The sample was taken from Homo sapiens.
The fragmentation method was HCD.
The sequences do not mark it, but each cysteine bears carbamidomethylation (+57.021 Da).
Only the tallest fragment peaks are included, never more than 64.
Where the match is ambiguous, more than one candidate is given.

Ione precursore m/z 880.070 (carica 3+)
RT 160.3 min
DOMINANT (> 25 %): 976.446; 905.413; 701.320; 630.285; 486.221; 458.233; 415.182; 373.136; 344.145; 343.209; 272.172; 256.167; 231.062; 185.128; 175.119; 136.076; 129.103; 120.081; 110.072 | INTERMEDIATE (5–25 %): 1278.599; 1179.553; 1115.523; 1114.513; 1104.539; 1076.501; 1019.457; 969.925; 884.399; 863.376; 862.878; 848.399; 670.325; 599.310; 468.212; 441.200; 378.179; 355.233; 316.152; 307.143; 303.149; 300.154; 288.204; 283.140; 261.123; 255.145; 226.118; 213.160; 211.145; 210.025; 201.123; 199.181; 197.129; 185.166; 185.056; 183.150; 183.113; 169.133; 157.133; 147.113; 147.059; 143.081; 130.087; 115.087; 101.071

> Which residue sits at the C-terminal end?
R = arginine.

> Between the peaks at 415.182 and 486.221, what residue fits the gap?
Spacing 71.039 -> alanine (A), residue mass 71.037.

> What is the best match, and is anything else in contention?
DDIAALVVDNGSGM(ox)CKAGFAGDDAPR
Probability correct: 0.99
Runners-up: nothing close

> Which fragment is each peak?
y1: 175.119
y2: 272.172
y3: 343.209
y4: 458.233
y6: 630.285
y7: 701.320
y8: 848.399
y9: 905.413
y10: 976.446
y11: 1104.539
b2: 231.062
b3: 344.145
b4: 415.182
b5: 486.221
b6: 599.310
y2-NH3: 255.145
b5-H2O: 468.212
a3: 316.152
int AA-CO: 115.087
int AA: 143.081
int IA-CO: 157.133
int IA: 185.128
int LV-CO: 185.166
int LV: 213.160
int IAA: 256.167
int DIA: 300.154
int AALV: 355.233
imm F: 120.081

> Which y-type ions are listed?
y1, y2, y3, y4, y6, y7, y8, y9, y10 and y11.